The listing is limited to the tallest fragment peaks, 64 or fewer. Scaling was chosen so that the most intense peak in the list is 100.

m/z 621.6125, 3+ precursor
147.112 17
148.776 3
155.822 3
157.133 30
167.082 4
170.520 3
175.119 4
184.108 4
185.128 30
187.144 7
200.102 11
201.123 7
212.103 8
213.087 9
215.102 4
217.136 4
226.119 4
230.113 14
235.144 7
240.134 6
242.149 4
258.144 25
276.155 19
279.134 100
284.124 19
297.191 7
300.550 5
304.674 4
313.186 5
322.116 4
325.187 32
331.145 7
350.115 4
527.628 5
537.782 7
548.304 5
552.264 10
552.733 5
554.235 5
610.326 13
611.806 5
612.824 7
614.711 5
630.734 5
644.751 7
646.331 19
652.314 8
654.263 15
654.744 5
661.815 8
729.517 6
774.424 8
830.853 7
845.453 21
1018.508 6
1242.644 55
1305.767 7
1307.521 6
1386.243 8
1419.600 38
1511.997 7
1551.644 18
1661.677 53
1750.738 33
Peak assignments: 147.112 y1 | 276.155 y2 | 552.264 y4 | 552.733 y9 2+ | 1419.600 y12 | 185.128 b2 | 313.186 b3 | 258.144 y2-H2O | 644.751 y11-H2O 2+ | 1661.677 y14-NH3 | 830.853 y14-H2O 2+ | 157.133 a2 | 331.145 internal AQM
Top hit: LAQMISDHNDADFEEK
Estimated confidence: 0.90
Precursor error: +0.2 ppm
Cleavages seen: 7 of 15
Neutral mass: 1861.816 Da
Order not shown by the fragments: L1-A2, I5-D7, H8-D12, F13-E14

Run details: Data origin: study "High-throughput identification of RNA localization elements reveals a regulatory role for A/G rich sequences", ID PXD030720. The sample under study is from Mus musculus. Sample conditions: material: RNA pull-down eluate from differentiated neuronal cell lysate; extract: desthiobiotinylated RNA affinity purification. The digesting enzyme was trypsin. The measurements were made on Q Exactive HF. Fragment peaks have been charge-reduced to 1+ wherever their charge could be determined.